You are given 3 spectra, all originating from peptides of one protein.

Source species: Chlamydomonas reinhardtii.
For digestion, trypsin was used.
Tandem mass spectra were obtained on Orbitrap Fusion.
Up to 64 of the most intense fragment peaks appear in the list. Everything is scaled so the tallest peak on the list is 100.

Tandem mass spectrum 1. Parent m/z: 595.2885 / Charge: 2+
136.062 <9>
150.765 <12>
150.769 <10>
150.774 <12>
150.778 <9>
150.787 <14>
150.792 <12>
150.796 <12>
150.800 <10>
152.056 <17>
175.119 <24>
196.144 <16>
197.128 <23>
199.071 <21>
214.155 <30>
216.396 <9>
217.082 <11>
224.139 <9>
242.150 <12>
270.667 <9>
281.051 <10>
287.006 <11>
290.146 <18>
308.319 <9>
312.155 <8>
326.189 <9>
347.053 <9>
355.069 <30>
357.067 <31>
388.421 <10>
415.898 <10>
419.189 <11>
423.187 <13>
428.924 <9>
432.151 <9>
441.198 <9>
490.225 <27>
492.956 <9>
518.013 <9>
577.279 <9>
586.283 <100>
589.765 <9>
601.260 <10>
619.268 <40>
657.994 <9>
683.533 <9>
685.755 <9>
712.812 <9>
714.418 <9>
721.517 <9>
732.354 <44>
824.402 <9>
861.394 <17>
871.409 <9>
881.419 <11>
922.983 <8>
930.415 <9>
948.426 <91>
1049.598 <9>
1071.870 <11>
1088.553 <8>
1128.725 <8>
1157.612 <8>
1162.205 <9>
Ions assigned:
y1	175.12
SE-H2O internal	199.07
a2	214.16
SE internal	217.08
b2-H2O	224.14
b2	242.15
y2	290.15
b3-NH3	312.16
y3	419.19
b4-NH3	441.20
y4	490.23
precursor-H2O++	586.28
y5-H2O	601.26
y5	619.27
y6	732.35
y7	861.39
y8-H2O	930.42
y8	948.43
Leading candidate: QLSELEAEDR
Est. probability: 99%

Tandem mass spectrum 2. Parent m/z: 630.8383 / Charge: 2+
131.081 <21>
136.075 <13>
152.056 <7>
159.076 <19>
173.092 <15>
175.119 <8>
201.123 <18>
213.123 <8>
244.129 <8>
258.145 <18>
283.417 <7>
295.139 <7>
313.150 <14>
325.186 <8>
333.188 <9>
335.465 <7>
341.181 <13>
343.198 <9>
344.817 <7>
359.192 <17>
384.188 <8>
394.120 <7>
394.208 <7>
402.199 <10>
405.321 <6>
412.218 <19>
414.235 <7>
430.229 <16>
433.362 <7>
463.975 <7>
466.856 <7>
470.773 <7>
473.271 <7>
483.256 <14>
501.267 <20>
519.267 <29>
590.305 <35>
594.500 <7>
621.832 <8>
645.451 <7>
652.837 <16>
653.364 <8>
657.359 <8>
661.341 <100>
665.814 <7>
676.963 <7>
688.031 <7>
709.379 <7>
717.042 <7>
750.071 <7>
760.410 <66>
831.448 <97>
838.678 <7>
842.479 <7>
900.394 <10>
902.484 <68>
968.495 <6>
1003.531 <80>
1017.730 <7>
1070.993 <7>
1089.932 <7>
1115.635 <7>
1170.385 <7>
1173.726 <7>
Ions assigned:
a2	131.08
b2	159.08
TA internal	173.09
y1	175.12
VT internal	201.12
TAA internal	244.13
b3	258.15
y3	333.19
b4-H2O	341.18
AVTA internal	343.20
b4	359.19
b5-H2O	412.22
b5	430.23
a6	473.27
b6-H2O	483.26
b6	501.27
y4	519.27
y5	590.31
precursor-H2O++	621.83
b8-H2O	653.36
y6	661.34
y7	760.41
y8	831.45
y9	902.48
y10	1003.53
Leading candidate: SAVTAAVAAWGTR
Est. probability: 99%

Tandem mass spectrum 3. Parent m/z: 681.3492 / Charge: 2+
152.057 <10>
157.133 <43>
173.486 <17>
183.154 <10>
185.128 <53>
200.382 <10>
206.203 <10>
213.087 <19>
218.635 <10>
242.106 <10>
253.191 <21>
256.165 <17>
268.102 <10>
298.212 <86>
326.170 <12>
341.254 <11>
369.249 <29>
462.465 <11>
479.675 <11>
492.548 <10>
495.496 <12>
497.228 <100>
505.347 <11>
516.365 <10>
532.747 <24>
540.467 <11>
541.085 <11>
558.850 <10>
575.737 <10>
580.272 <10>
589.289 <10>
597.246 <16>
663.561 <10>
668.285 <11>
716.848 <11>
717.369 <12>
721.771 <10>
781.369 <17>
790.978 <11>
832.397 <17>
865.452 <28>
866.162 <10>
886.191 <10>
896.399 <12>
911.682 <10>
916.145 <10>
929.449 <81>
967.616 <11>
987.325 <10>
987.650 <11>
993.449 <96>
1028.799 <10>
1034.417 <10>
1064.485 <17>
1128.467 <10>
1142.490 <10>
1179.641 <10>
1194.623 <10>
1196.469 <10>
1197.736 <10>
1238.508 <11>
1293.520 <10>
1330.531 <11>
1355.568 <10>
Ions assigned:
a2	157.13
b2	185.13
PD internal	213.09
b3	298.21
PDL internal	326.17
a4	341.25
b4	369.25
y8++	497.23
y9++	532.75
y10++	589.29
y4	597.25
y5	668.29
y6-CH4SO	717.37
y6	781.37
y7-CH4SO	832.40
y7	896.40
y8-CH4SO	929.45
y8	993.45
y9	1064.49
Leading candidate: ALLAPDLAQM(ox)M(ox)R
Est. probability: 99%

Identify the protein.
Protein translocase subunit SecA (CHLRE_12g517900v5, A0A2K3D3X9).

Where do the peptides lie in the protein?
SAVTAAVAAWGTR (631-643), QLSELEAEDR (644-653), ALLAPDLAQMMR (810-821).

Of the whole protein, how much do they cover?
35 out of 1029 residues (3%).